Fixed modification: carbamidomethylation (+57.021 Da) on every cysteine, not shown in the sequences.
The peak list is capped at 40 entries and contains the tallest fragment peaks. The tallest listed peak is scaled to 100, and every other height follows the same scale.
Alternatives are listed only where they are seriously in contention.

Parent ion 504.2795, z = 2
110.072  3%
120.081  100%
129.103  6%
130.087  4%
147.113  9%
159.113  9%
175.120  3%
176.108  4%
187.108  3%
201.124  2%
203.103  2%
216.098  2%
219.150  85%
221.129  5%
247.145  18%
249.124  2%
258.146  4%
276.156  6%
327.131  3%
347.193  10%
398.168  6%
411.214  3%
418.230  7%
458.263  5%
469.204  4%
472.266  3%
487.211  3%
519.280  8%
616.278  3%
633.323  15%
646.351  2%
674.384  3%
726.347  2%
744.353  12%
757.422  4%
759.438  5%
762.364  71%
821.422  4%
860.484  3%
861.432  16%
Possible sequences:
1. FTIQNEKK (probable, 90%)
2. FTIQNKEK (unlikely, 10%)
These differ by one swap of neighbours.
Modifications: none | Chemical formula: C45H74N12O14 | Error: -0.3 ppm | Cleavages seen: 4 of 7 | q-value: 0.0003 | Protein match: Phospholipid scramblase (si:ch211-71m22.1, A5WVT4) | Taxon: Danio rerio | Observed mass: 1006.544 Da
Assignments, assuming the first: Imm-F 120.081; y1-H2O 129.103; y1-NH3 130.087; y1 147.113; a2 221.129; b2 249.124; y5 646.351; y6 759.438; y7 860.484
Apparently also in the isolation window: FVENTAAEK (2+, m/z 504.75): b2 247.145; y2 276.156; y3 347.193; y4 418.230; y5 519.280; y6 633.323; y7 762.364; y8 861.432

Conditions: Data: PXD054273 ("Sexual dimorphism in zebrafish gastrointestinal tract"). Species of origin: Danio rerio. Recorded for this sample: material: gastrointestinal tract. Proteolysis: trypsin. Mass spectrometer: Q Exactive HF. Fragmentation method: HCD.